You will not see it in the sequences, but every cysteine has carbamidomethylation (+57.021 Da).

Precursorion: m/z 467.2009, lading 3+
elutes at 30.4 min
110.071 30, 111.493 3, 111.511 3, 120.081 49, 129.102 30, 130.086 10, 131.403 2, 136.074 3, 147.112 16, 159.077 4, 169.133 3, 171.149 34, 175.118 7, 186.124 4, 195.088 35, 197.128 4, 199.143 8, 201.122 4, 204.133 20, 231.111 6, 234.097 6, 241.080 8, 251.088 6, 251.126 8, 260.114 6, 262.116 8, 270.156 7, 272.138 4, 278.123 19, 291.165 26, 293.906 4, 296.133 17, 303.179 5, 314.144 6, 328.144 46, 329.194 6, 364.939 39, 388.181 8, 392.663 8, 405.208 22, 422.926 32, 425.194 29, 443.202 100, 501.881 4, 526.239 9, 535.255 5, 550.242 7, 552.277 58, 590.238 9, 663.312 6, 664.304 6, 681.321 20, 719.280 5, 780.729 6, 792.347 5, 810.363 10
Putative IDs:
#1 HGTFM[Oxidation]EEFNSGK | 99%
Elemental formula: C60H86N16O21S
Cleavages seen: 10 of 11
From protein: Ubiquitin conjugation factor E4 B (UBE4B, O95155)
Species: Homo sapiens
Precursor neutral mass: 1398.581 Da
Order not fixed by the main ion series: H1-G2
Fragment matches: 110.071 -> Imm-H; 120.081 -> Imm-F; 129.102 -> y1-H2O; 130.086 -> y1-NH3; 147.112 -> y1; 159.077 -> internal GT; 186.124 -> y2-H2O; 195.088 -> b2; 204.133 -> y2; 262.116 -> internal FN; 278.123 -> b3-H2O; 291.165 -> y3; 296.133 -> b3; 388.181 -> y4-NH3; 405.208 -> y4; 425.194 -> b4-H2O; 443.202 -> b4; 526.239 -> b5-CH4SO; 535.255 -> y5-NH3; 552.277 -> y5; 590.238 -> b5; 663.312 -> y6-H2O; 681.321 -> y6; 719.280 -> b6; 792.347 -> y7-H2O; 810.363 -> y7

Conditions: In terms of species, the sample is from Homo sapiens. Precursor fragmentation: HCD.